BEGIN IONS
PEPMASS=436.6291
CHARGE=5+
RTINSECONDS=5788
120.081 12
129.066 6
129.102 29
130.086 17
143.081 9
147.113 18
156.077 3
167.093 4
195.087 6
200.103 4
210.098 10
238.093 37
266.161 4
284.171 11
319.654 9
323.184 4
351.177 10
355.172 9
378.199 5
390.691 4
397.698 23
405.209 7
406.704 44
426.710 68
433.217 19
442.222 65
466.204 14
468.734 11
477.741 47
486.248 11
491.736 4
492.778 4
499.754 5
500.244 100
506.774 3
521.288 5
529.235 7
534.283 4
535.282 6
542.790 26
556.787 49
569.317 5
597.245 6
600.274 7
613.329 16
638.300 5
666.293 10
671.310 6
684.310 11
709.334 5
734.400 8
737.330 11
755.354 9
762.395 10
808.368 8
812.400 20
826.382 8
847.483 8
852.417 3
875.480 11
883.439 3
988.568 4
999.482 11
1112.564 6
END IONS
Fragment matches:
imm. F	120.081
internal AG	129.066
y(1)-H2O	129.102
y(1)-NH3	130.086
internal AA	143.081
y(1)	147.113
internal AAG	200.103
a(2)	210.098
b(2)	238.093
y(2)-H2O	266.161
y(2)	284.171
a(3)	323.184
b(3)	351.177
y(7)-H2O++	397.698
y(7)++	406.704
b(7)++	426.710
y(8)++	442.222
b(4)	466.204
y(9)-H2O++	468.734
y(9)++	477.741
b(8)-NH3++	491.736
b(8)++	500.244
y(10)++	534.283
b(9)++	556.787
y(4)	569.317
b(5)	597.245
b(10)++	613.329
y(7)	812.400
b(7)	852.417
y(8)	883.439
b(8)	999.482
b(9)	1112.564
Call: (carb)-GHLDMVRFLLAAGADREHK (confidence 0.90)
PTMs: carbamylation on the N-terminus; Chemical formula: C94H151N31O27S; Precursor neutral mass: 2178.109 Da; Residues the ladder does not order: G1-H2, V6-R7, G13-D15, R16-E17

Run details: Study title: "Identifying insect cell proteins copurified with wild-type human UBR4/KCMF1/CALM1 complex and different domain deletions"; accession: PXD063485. The sample was obtained from Trichoplusia ni. The digest was prepared with trypsin. MS2 spectra: HCD, acquired on Orbitrap Exploris 480.